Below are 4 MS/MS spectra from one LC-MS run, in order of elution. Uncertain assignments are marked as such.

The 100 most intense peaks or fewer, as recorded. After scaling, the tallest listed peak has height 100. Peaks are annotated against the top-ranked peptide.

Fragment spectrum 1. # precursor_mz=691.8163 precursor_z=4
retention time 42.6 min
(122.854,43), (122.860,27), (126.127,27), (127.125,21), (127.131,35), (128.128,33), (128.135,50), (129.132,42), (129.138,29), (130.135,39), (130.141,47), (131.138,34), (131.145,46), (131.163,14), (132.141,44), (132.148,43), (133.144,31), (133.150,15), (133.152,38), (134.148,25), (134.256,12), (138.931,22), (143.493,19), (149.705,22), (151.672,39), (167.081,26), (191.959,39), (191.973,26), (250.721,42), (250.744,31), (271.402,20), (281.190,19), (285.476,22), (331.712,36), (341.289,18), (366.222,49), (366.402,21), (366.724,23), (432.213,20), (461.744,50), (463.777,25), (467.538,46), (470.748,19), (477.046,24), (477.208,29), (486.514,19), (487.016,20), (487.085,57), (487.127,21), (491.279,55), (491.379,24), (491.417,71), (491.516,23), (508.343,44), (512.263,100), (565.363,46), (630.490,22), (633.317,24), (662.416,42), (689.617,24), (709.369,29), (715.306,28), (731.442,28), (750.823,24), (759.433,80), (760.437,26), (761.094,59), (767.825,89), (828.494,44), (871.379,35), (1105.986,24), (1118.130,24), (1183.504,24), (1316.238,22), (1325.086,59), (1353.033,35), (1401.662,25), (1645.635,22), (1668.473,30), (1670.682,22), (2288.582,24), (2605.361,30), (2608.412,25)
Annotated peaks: no assignments
Suggested sequence: unassigned

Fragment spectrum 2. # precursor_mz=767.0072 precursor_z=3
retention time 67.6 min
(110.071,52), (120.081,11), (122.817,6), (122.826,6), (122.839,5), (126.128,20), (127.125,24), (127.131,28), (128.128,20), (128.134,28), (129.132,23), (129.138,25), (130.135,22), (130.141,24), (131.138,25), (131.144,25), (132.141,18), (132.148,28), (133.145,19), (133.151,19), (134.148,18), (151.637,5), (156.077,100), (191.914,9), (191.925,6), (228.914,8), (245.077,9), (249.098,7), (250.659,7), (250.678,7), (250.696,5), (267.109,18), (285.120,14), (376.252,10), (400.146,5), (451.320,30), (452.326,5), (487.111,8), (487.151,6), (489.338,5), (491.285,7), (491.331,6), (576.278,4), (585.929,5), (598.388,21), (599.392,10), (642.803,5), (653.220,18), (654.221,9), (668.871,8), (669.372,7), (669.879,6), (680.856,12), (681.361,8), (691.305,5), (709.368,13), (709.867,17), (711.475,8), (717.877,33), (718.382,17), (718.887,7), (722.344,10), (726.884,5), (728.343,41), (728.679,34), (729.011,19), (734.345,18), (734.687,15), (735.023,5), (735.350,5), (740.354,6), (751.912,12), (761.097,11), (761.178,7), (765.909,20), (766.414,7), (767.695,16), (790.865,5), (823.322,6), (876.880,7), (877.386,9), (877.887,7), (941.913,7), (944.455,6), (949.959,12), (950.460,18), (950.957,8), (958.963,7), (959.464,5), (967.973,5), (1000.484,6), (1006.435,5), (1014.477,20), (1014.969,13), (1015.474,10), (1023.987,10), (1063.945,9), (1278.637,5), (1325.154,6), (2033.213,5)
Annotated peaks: 156.077 (y1) | 110.071 (imm(H)) | 132.148 (reporter) | 128.134 (reporter) | 127.131 (reporter) | 129.138 (reporter) | 131.144 (reporter) | 131.138 (reporter) | 130.141 (reporter) | 127.125 (reporter) | 129.132 (reporter) | 130.135 (reporter) | 126.128 (reporter) | 128.128 (reporter) | 133.145 (reporter) | 133.151 (reporter) | 134.148 (reporter) | 132.141 (reporter) | 267.109 (y2-H2O) | 734.345 (precursor-H3PO4+++) | 709.867 (b11++ isotope) | 285.120 (y2) | 709.368 (b11++) | 680.856 (b10++) | 376.252 (b1) | 681.361 (b10++ isotope) | 958.963 (b16-H3PO4++) | 489.338 (b2) | 400.146 (y3) | 959.464 (b16-H3PO4++ isotope)
Suggested sequence: (tmtpro)-AIGGDRDEIEGLSS(ph)DDEH (low, 50%); else (tmtpro)-AIGGDRDEIEGLS(ph)SDDEH (very low, 35%)
These differ only in where the modification sits.

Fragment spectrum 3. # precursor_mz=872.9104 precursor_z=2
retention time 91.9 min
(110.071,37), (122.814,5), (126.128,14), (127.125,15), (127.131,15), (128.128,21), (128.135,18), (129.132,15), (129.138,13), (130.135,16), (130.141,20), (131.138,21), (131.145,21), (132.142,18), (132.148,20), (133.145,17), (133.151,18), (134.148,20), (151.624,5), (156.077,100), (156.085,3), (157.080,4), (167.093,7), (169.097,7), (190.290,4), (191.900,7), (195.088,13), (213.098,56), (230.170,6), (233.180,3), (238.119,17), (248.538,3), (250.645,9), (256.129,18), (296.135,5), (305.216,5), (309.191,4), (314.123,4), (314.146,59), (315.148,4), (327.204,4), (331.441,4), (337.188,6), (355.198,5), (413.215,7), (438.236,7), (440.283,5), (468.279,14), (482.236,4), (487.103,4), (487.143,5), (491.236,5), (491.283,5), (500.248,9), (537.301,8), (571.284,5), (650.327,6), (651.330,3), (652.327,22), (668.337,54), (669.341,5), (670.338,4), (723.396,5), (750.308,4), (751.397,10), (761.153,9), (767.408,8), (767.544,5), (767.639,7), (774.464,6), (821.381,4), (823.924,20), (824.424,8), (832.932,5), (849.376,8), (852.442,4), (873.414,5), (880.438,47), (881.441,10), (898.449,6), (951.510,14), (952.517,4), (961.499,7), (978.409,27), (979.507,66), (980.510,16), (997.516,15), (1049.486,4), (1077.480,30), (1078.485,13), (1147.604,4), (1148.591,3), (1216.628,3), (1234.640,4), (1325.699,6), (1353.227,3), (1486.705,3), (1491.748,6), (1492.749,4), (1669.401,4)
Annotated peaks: 156.077 (y1) | 979.507 (b6-H3PO4) | 314.146 (y3) | 213.098 (y2) | 668.337 (y7) | 880.438 (b5-H3PO4) | 110.071 (imm(H)) | 1077.480 (b6) | 978.409 (b5) | 652.327 (b3-H3PO4) | 131.145 (reporter) | 128.128 (reporter) | 131.138 (reporter) | 823.924 (precursor-H3PO4++) | 130.141 (reporter) | 132.148 (reporter) | 134.148 (reporter) | 132.142 (reporter) | 128.135 (reporter) | 133.151 (reporter) | 256.129 (int PAS) | 238.119 (int PAS-H2O) | 133.145 (reporter) | 130.135 (reporter) | 980.510 (b6-H3PO4 isotope) | 129.132 (reporter) | 127.125 (reporter) | 127.131 (reporter) | 468.279 (b1) | 126.128 (reporter) | 129.138 (reporter) | 195.088 (y2-H2O) | 1078.485 (b6 isotope) | 751.397 (b4-H3PO4) | 881.441 (b5-H3PO4 isotope) | 500.248 (y5) | 824.424 (precursor-H3PO4++ isotope) | 767.408 (y8) | 537.301 (b2-H3PO4) | 849.376 (b4) | 169.097 (int PA) | 413.215 (y4) | 650.327 (y7-H2O) | 296.135 (y3-H2O) | 440.283 (a1) | 305.216 (cleaved tag) | 355.198 (int VPAS) | 571.284 (y6) | 669.341 (y7 isotope) | 315.148 (y3 isotope) | 157.080 (y1 isotope) | 1049.486 (a6) | 750.308 (b3) | 1234.640 (b9-H3PO4) | 1147.604 (b8-H3PO4) | 482.236 (y5-H2O) | 821.381 (a4) | 651.330 (y7-H2O isotope)
Suggested sequence: (tmtpro)-YS(ph)DVEVPASVTGH (very high, 99%)
Molecular formula: C67[13C]7H115N16[15N]2O28P
Calculated mass: 1743.8041 Da
Matched intensity: 82%
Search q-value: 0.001
Organism: Mus musculus

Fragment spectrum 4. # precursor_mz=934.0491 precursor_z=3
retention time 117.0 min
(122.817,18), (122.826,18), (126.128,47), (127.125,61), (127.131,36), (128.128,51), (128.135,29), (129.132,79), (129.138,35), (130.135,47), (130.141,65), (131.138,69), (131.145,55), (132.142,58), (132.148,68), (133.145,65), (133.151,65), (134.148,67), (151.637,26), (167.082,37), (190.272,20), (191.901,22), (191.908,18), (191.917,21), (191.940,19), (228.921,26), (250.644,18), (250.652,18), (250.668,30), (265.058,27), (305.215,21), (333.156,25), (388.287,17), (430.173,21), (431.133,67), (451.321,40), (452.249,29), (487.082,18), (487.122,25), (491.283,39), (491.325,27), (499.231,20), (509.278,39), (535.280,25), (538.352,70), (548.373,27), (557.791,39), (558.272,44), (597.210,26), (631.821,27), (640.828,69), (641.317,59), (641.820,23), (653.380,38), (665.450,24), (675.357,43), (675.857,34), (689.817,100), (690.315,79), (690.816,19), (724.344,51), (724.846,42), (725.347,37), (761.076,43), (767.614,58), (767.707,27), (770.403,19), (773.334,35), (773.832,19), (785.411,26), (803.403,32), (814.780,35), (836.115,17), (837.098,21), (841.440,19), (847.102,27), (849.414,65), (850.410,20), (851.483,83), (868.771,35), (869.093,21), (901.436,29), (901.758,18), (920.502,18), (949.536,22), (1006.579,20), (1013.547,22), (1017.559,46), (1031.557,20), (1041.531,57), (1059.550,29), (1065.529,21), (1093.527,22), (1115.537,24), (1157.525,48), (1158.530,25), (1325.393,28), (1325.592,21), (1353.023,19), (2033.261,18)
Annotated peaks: 851.483 (y5) | 129.132 (reporter) | 538.352 (y2) | 131.138 (reporter) | 132.148 (reporter) | 134.148 (reporter) | 133.151 (reporter) | 130.141 (reporter) | 849.414 (b6-H3PO4) | 133.145 (reporter) | 127.125 (reporter) | 641.317 (y9-H3PO4++) | 132.142 (reporter) | 131.145 (reporter) | 128.128 (reporter) | 1157.525 (b8) | 126.128 (reporter) | 130.135 (reporter) | 1017.559 (y7-H3PO4) | 558.272 (y7++) | 675.357 (b4-H2O) | 451.321 (y1) | 509.278 (b2) | 653.380 (y3) | 127.131 (reporter) | 773.334 (y11-H3PO4++) | 129.138 (reporter) | 128.135 (reporter) | 1059.550 (b8-H3PO4) | 452.249 (b1) | 1158.530 (b8 isotope) | 1115.537 (y7) | 641.820 (y9-H3PO4++ isotope) | 1093.527 (b8-CH4SO) | 305.215 (cleaved tag) | 850.410 (b6-H3PO4 isotope) | 773.832 (y11-H3PO4++ isotope) | 920.502 (y6-H3PO4)
Suggested sequence: (tmtpro)-M(ox)GPSSS(ph)PIPS(ph)PS(ph)PS(ph)PTDSK(tmtpro) (moderate, 80%); else (tmtpro)-M(ox)GPSS(ph)SPIPS(ph)PS(ph)PS(ph)PTDSK(tmtpro) (very low, 20%)
These differ only in where the modification sits.
Organism: Mus musculus

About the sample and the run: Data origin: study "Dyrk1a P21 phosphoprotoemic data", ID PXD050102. In terms of species, the sample is from Mus musculus. Conditions of this sample: material: whole brain; time: postnatal day 21; extract: phosphopeptide immunoaffinity enrichment. Digestion protease: trypsin. Mass spectrometer: Orbitrap Fusion. Fragmentation method: HCD.